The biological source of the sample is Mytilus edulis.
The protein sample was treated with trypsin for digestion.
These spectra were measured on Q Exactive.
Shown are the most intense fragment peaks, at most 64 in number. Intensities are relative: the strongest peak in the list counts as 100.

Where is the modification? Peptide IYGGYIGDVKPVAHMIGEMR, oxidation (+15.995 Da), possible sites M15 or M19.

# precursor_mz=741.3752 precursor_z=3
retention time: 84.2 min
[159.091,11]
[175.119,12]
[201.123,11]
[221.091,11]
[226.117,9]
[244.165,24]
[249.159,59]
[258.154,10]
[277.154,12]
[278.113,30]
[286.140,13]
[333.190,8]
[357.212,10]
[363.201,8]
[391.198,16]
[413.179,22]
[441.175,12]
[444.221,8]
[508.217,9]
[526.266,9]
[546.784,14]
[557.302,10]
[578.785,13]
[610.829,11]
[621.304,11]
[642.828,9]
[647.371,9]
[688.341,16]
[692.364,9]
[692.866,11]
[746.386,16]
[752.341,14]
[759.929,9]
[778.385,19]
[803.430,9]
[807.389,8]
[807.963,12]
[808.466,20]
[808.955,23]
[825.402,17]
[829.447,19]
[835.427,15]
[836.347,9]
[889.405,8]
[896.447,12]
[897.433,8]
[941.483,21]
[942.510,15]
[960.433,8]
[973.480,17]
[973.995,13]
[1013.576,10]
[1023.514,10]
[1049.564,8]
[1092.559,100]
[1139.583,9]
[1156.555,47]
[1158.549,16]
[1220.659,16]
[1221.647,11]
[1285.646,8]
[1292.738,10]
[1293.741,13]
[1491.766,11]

The modification resides on M19; written in full, IYGGYIGDVKPVAHMIGEM[+15.9949]R. Ion(s) y4+ at 508.217 and y5+ at 621.304: match for M19, no match for M15.

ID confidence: very strong
Explained peaks: y1+ at 175.119, a2+ at 249.159, y2-CH4SO+ at 258.154, b2+ at 277.154, internal YGG at 278.113, internal IGD at 286.140, a4+ at 363.201, b4+ at 391.198, internal YGGY at 441.175, y4-CH4SO+ at 444.221, y4+ at 508.217, y10-CH4SO++ at 546.784, y5-CH4SO+ at 557.302, y10++ at 578.785, y11-CH4SO++ at 610.829, y5+ at 621.304, y11++ at 642.828, y6-CH4SO+ at 688.341, y12++ at 692.364, y12++ M+1 at 692.866, y14-CH4SO++ at 746.386, y6+ at 752.341, y14++ at 778.385, y7-CH4SO+ at 825.402, y7+ at 889.405, y18-CH4SO++ at 941.483, y8+ at 960.433, y18++ at 973.480, y10-CH4SO+ at 1092.559, y10+ at 1156.555, y11-CH4SO+ at 1220.659, y14-CH4SO+ at 1491.766